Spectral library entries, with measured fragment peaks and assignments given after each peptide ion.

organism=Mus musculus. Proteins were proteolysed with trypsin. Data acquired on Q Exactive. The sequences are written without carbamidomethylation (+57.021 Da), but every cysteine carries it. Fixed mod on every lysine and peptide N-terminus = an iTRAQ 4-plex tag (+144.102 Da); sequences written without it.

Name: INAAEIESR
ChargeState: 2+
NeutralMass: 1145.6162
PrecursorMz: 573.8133
Ion m/z	Relative intensity	annotation
1003.5110	2394
1002.5220	6794
985.4950	909
984.5090	922
889.4380	2726	y8
874.4640	1546
873.4890	787
842.4730	2511
824.4630	1262
704.3570	781	y6
690.3650	2096
643.3560	809	b5
640.8300	938
588.3460	1124
559.3220	1055
558.3360	818
517.3110	2049
514.9500	871
514.6160	1631
508.9460	1671
508.6120	3096
474.2750	775
460.2570	1337
443.2740	876	b3
433.7240	841
430.3150	1340
353.1350	978
291.2150	3223
288.2030	9999
278.1290	1137
274.1520	1353
271.1760	1877
262.1510	1590	y2
246.1570	913
232.1400	1019
175.1190	9597	y1
158.0920	2293	y1-NH3
145.1080	4002	intact tag
112.0870	742	immonium R-NH3
110.0710	827
Confidence: very strong

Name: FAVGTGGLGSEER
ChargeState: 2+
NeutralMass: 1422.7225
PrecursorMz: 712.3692
Ion m/z	Relative intensity	annotation
1279.6281	3525
1278.6240	1014
1214.6360	2744
1132.5601	2237	y12
1113.5900	1400
1061.5210	1433	y11
1057.6479	2870
1000.5050	2630
962.4540	3034	y10
929.4670	1635
846.4310	1317
804.3840	832	y8
731.4050	4712
679.8740	1161
549.3360	1000
531.3260	2900
513.3150	7153
503.3310	2391
485.3200	1083
444.2920	1650
430.2780	1213
418.2420	9860
400.2310	9999
390.2470	1308
363.2140	1352	b2
359.2410	1146
331.2100	5156
331.1750	1016
304.1610	1355	y2
303.2150	2327
292.1770	1334	b1
291.2150	1056
246.1560	2635
232.1410	5602
218.1610	1780
204.1460	1096
175.1190	4608	y1
145.1080	3743	intact tag
138.0550	895
126.0550	1004
Confidence: very strong

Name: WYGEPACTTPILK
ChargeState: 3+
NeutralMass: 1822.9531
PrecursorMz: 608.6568
Ion m/z	Relative intensity	annotation
915.4550	4108
848.4060	2420	b6
820.4590	1196
819.4510	984
814.4420	1661
761.3610	8002
685.4030	1304
680.3170	9999	b4
671.3840	1284
664.3080	3547
614.4360	7343	y4
614.3650	1222
593.2710	2795
586.3280	1155
551.2740	1296	b3
528.3270	1515
517.3830	1680	y3
486.3050	3684
404.2990	6284	y2
390.2840	1117
390.1290	1045
381.1830	1222
371.2780	934
331.2100	1059
331.1880	1164	b1
307.7210	1263	y4^2
291.2140	5942	y1
278.1500	1573
258.1930	1238
232.1410	1089
211.1440	1084
185.0920	995
183.1490	2064
175.1190	2607
169.0970	1105
145.1080	2219	intact tag
141.1020	1213
136.0760	3066	immonium Y
133.0430	1673	immonium C(cam)
120.0810	6386
Confidence: very strong